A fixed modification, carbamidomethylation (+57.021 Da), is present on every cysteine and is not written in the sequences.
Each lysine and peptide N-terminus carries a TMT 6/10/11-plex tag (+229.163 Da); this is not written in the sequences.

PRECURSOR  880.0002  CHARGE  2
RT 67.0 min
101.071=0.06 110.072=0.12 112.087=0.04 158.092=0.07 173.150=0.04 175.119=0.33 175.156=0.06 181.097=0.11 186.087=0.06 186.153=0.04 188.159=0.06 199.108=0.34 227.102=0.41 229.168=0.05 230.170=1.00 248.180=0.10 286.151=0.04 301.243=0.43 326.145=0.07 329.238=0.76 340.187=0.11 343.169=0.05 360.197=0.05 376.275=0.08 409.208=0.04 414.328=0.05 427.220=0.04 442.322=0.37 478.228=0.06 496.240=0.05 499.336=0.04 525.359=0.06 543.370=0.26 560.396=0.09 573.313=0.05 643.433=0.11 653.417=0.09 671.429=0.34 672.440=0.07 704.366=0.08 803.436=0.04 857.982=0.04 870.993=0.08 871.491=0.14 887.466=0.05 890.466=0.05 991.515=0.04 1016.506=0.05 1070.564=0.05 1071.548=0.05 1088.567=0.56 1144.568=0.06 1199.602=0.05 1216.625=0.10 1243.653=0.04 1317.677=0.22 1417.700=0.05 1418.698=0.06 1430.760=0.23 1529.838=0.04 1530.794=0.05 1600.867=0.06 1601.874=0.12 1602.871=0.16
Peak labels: 230.170: cleaved tag | 329.238: b1 | 1088.567: y11 | 301.243: a1 | 442.322: b2 | 671.429: b4 | 175.119: y1 | 543.370: b3 | 1430.760: y14 | 1317.677: y13 | 871.491: p-NH3²⁺ | 643.433: a4 | 1216.625: y12 | 653.417: b4-H2O | 870.993: p-H2O²⁺ | 158.092: y1-NH3 | 101.071: immonium Q | 525.359: b3-H2O | 186.087: GQ internal | 1199.602: y12-NH3 | 414.328: a2 | 343.169: y3-NH3 | 360.197: y3 | 1071.548: y11-NH3 | 1070.564: y11-H2O | 112.087: immonium R-NH3 | 286.151: y2-NH3 | 991.515: y10
Top candidate: VLTQPSSVSASLGQR
Confidence: confident
Modifications: only the fixed ones | Elemental formula: C72[13C]4H132N21[15N]O25 | Theoretical neutral mass: 1757.9839 Da | Cleavages seen: 7 of 14 | Precursor neutral mass: 1757.986 Da | Specificity: one end was not made by the enzyme | Order not shown by the fragments: S6-L12, G13-Q14

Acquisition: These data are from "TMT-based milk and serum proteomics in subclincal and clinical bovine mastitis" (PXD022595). In terms of species, the sample is from Bos taurus. Protease used: trypsin. Analysis was carried out on Q Exactive.